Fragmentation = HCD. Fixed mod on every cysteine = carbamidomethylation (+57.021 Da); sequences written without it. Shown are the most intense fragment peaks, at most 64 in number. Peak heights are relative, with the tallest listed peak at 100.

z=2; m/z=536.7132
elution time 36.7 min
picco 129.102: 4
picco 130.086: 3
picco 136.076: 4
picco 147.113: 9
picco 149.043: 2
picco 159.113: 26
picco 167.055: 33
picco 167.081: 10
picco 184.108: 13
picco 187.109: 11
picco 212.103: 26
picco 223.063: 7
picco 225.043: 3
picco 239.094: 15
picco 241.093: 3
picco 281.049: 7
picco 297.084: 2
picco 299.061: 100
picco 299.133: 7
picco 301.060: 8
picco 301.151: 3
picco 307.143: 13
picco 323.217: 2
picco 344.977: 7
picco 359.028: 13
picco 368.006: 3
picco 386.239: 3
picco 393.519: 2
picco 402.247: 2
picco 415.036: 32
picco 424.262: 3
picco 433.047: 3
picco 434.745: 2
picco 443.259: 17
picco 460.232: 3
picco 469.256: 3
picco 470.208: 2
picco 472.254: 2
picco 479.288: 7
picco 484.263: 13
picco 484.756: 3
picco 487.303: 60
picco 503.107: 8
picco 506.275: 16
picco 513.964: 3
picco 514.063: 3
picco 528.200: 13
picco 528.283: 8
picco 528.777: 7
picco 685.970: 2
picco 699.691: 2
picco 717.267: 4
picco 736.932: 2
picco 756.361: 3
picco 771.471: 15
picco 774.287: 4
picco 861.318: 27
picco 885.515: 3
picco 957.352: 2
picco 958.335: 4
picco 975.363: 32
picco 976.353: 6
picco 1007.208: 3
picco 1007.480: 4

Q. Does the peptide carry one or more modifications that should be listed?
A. Modifications to report: none.

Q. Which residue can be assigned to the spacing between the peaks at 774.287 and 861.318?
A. A residue mass of 87.032, that of serine (S), matches the observed gap of 87.031.

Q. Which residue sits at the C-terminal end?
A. Lysine [K].

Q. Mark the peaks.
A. 147.11 is y1+, 307.14 is y2+, 470.21 is y3+, 717.27 is y5+, 774.29 is y6+, 861.32 is y7+, 975.36 is y8+, 212.10 is b2+, 299.13 is b3+, 129.10 is y1-H2O+, 130.09 is y1-NH3+, 957.35 is y8-H2O+, 958.34 is y8-NH3+, 184.11 is a2+, 528.20 is parent-NH3++, 136.08 is Imm-Y

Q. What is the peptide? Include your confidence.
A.
1) PNSGSCYCK 99%

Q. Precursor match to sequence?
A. We calculate m/z 536.7130, so the error is +0.4 ppm.